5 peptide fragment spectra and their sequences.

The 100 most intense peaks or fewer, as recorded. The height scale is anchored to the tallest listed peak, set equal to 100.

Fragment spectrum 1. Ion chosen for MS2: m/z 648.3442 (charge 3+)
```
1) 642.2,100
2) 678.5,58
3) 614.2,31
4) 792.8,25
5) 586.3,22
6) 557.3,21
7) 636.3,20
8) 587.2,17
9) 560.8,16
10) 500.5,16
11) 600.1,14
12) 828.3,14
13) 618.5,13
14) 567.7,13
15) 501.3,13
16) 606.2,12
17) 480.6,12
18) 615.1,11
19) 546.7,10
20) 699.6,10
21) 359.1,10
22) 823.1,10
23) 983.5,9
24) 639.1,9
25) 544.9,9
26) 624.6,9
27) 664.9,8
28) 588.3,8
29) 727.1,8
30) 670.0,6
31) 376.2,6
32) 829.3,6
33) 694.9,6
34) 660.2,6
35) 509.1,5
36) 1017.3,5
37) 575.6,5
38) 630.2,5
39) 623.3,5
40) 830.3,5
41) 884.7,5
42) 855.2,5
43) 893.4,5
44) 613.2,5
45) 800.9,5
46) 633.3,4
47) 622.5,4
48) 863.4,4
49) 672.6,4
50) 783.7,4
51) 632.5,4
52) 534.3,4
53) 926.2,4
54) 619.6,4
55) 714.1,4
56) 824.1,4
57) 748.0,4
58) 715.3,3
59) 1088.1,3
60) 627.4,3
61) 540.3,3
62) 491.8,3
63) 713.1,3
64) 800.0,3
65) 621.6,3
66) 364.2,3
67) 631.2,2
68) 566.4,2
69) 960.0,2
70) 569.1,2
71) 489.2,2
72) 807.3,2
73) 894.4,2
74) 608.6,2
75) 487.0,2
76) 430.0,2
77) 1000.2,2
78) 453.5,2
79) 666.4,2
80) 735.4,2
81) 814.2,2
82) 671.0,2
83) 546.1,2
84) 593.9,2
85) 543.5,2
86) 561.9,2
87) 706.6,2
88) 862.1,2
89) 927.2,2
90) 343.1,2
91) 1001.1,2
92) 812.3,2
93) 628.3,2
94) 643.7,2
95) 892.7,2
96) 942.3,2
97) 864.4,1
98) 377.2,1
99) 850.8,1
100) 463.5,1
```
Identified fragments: 359.1 y3; 660.2 y6; 823.1 y7; 480.6 y8++; 1017.3 y9; 544.9 y10++; 430.0 b2; 614.2 b4; 983.5 b8; 560.8 b9++; 792.8 b13++; 828.3 b14++; 586.3 a4; 615.1 b4 isotope; 824.1 y7 isotope
Call: [TMT6plex]-AEALLQAGHYDADAIR
Conf.: 0.99
Theoretical neutral mass: 1942.0111 Da; Residues whose order the peaks leave open: A1-E2, A3-L4, L5-Q6, D11-D13, I15-R16

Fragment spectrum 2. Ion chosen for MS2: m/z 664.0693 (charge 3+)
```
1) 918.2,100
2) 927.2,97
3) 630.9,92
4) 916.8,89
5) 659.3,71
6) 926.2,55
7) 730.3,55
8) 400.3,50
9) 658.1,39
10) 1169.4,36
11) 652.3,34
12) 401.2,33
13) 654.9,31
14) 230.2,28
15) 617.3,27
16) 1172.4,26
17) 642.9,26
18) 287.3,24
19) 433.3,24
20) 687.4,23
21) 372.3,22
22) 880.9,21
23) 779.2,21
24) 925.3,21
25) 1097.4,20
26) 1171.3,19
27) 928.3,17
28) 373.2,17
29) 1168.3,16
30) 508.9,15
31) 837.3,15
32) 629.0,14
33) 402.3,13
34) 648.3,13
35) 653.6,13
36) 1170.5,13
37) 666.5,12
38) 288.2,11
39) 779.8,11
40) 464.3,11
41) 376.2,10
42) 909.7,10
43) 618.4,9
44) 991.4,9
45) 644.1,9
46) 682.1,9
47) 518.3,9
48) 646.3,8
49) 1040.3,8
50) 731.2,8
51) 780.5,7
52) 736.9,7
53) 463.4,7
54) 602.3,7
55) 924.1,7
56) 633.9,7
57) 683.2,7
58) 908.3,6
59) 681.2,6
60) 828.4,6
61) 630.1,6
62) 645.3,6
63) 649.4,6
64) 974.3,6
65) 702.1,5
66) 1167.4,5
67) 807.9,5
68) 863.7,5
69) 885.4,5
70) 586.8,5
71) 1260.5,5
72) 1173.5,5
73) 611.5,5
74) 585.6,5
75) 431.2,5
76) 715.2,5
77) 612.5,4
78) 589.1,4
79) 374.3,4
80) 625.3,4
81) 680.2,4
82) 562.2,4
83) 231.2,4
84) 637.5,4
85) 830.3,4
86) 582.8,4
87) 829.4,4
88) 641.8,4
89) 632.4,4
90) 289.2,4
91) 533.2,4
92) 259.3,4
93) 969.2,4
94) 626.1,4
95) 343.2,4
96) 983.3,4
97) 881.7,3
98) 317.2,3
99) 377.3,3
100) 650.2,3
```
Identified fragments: 376.2 y1; 433.3 y2; 562.2 y3; 659.3 y4; 508.9 y5++; 630.9 y7++; 687.4 y8++; 736.9 y9++; 780.5 y10++; 837.3 y11++; 317.2 b1; 431.2 b2; 518.3 b3; 617.3 b4; 730.3 b5; 974.3 b7; 666.5 b8++; 779.8 b10++; 807.9 b11++; 658.1 prec-H2O+++; 377.3 y1 isotope; 618.4 b4 isotope; 731.2 b5 isotope
Call: [TMT6plex]-SNSVLPFK[TMT6plex]PEGK[TMT6plex]
Conf.: 0.99
Theoretical neutral mass: 1989.1867 Da; Residues whose order the peaks leave open: P6-F7

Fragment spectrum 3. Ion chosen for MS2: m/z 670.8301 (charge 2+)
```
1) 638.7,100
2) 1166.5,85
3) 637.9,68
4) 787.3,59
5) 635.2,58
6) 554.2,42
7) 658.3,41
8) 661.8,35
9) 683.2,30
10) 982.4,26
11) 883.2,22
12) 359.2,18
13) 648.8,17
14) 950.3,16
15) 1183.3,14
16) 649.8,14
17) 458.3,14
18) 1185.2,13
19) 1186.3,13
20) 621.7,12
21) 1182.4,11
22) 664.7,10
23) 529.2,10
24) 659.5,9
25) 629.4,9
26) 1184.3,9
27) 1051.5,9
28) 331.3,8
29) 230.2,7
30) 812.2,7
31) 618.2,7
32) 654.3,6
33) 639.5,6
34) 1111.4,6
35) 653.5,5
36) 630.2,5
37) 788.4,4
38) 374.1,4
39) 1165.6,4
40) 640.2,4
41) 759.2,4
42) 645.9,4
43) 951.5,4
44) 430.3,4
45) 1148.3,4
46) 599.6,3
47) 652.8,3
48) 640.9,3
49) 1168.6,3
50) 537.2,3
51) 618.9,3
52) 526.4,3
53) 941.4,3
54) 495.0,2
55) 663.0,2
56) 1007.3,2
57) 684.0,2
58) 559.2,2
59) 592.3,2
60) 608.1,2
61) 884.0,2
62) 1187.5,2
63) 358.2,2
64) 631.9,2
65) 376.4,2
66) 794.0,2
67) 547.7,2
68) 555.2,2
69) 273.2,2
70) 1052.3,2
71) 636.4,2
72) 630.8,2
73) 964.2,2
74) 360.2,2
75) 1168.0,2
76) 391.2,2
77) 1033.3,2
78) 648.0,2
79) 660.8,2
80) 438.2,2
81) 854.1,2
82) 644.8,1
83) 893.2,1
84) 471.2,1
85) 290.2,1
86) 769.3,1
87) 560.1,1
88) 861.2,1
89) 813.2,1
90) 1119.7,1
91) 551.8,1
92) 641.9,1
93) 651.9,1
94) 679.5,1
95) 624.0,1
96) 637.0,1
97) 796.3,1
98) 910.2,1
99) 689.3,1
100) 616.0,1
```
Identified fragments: 554.2 y4; 683.2 y5; 812.2 y6; 883.2 y7; 982.4 y8; 359.2 b1; 458.3 b2; 529.2 b3; 658.3 b4; 787.3 b5; 950.3 b6; 1051.5 b7; 1166.5 b8; 374.1 y3-NH3; 537.2 y4-NH3; 640.2 b4-H2O; 331.3 a1; 430.3 a2; 661.8 prec-H2O++; 360.2 b1 isotope; 555.2 y4 isotope; 659.5 b4 isotope; 684.0 y5 isotope; 788.4 b5 isotope; 813.2 y6 isotope; 884.0 y7 isotope; 1052.3 b7 isotope
Call: [TMT6plex]-EVAEEYTDR
Conf.: 0.99
Theoretical neutral mass: 1339.6459 Da; Residues whose order the peaks leave open: none

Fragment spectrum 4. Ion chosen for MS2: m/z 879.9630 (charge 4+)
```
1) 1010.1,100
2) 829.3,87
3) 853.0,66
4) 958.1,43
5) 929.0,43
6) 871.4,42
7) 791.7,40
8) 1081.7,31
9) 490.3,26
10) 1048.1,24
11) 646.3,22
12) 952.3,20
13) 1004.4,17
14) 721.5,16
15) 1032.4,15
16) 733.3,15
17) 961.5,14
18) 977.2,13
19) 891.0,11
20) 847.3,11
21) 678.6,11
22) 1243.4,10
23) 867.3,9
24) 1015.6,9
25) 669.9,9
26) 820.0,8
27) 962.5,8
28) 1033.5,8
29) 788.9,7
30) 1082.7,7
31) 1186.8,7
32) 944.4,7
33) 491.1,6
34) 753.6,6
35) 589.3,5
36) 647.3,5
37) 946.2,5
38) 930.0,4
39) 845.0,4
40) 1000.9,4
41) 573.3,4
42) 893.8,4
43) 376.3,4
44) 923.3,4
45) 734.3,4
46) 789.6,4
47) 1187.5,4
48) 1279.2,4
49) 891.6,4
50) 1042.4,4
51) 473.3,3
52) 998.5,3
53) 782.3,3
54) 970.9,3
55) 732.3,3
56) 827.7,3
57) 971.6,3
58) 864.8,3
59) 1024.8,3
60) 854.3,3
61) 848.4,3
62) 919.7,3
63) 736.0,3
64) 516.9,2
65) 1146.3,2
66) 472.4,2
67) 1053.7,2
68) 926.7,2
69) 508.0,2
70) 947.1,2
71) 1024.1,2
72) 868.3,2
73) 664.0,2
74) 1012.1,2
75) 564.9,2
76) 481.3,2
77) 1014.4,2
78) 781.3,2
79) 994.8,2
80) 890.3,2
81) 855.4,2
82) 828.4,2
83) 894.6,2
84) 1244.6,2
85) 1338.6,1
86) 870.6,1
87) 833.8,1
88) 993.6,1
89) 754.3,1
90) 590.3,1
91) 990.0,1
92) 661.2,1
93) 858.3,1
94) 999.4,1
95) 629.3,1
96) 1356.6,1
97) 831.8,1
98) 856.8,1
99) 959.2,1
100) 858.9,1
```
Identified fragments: 490.3 y2; 589.3 y3; 646.3 y4; 733.3 y5; 847.3 y6; 961.5 y7; 1032.4 y8; 573.3 y9++; 678.6 y11++; 970.9 y16++; 732.3 b12++; 788.9 b13++; 893.8 b15++; 1081.7 b18++; 721.5 b18+++; 791.7 b20+++; 1243.4 b21++; 853.0 b22+++; 891.0 b23+++; 929.0 b24+++; 1010.1 b27+++; 944.4 y7-NH3; 829.3 b21+++ or y6-H2O; 958.1 b16++ or b25+++; 491.1 y2 isotope; 590.3 y3 isotope; 848.4 y6 isotope; 962.5 y7 isotope; 1033.5 y8 isotope
Call: [TMT6plex]-GAPGYSLDQAHHLPIEMDPLIANNSGVNK[TMT6plex]
Conf.: 0.99
Theoretical neutral mass: 3515.8237 Da; Residues whose order the peaks leave open: G1-H12, P14-I15, E16-D18, P19-L20, N28-K29

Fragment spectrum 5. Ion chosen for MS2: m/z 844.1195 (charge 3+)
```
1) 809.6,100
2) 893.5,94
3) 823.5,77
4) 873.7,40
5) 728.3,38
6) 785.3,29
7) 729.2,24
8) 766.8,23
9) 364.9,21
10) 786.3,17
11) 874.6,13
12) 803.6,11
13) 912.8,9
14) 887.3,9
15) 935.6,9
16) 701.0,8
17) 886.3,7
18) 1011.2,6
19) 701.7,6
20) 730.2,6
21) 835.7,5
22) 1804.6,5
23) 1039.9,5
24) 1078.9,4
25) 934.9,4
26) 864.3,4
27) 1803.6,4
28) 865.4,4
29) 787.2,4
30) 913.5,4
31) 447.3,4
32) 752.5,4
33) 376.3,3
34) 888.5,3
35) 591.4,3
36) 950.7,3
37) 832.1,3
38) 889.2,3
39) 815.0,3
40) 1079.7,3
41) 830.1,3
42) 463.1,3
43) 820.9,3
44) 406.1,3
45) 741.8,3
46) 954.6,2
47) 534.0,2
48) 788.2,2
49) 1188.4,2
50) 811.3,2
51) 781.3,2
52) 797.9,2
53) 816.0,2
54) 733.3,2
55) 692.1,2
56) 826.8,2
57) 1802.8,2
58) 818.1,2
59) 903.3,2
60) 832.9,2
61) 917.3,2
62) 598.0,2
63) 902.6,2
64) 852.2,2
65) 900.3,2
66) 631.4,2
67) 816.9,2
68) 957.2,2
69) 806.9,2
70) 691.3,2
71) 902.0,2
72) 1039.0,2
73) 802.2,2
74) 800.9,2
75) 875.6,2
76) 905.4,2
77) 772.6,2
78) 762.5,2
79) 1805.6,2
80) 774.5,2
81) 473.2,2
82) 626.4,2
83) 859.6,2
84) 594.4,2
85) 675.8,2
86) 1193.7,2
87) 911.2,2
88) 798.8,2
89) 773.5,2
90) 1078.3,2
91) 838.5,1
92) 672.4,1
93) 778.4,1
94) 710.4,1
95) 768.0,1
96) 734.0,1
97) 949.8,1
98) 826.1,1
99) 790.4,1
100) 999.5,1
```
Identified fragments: 376.3 y1; 463.1 y2; 534.0 y3; 728.3 y5; 364.9 y5++; 785.3 y6; 886.3 y7; 903.3 b7; 701.0 b11++; 766.8 b12++; 873.7 b14++; 1802.8 b15; 864.3 b14-H2O++; 786.3 y6 isotope
Call: [TMT6plex]-ATAPVSFNYYGMITGPPASK[TMT6plex]
Conf.: 0.90
Theoretical neutral mass: 2529.3343 Da; Residues whose order the peaks leave open: A1-F7, N8-G11

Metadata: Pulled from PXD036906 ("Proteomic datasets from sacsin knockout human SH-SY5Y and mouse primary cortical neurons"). The biological source of the sample is Mus musculus. Proteins were cut into peptides with trypsin. Fragmentation was done with CID. Expect fragment mass errors of up to 0.5 m/z.